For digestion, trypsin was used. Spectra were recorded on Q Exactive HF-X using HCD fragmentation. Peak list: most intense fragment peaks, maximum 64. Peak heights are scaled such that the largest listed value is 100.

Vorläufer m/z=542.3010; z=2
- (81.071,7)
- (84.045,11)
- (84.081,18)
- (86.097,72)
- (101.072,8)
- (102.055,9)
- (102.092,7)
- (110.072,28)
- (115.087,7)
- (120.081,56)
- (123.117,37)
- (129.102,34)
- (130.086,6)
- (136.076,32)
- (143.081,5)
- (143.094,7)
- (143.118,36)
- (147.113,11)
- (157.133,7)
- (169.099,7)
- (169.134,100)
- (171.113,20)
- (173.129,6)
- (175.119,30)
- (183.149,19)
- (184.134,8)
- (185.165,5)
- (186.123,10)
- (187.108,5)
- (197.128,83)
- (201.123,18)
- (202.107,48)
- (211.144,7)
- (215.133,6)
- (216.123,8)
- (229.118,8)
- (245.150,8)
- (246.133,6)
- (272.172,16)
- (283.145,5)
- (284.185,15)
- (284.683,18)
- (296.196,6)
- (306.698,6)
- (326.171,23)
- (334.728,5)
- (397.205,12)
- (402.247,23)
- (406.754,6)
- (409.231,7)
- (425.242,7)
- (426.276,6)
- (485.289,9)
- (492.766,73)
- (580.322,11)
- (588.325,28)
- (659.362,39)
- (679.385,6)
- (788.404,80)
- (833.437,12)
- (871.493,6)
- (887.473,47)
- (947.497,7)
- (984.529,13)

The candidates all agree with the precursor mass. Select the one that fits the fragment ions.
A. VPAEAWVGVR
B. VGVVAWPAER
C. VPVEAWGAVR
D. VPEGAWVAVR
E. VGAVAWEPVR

(C)

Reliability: very high, 99%
Peak labels: 169.134 a2, 197.128 b2, 788.404 y7, 492.766 y9^2, 887.473 y8, 659.362 y6, 143.118 int. AV-28, 175.119 y1, 588.325 y5, 326.171 int. PVE, 402.247 y4, 171.113 int. AV, 201.123 int. VE-28, 984.529 y9, 84.045 Imm-E-18, 102.055 Imm-E, 229.118 int. VE, 425.242 b4, 296.196 b3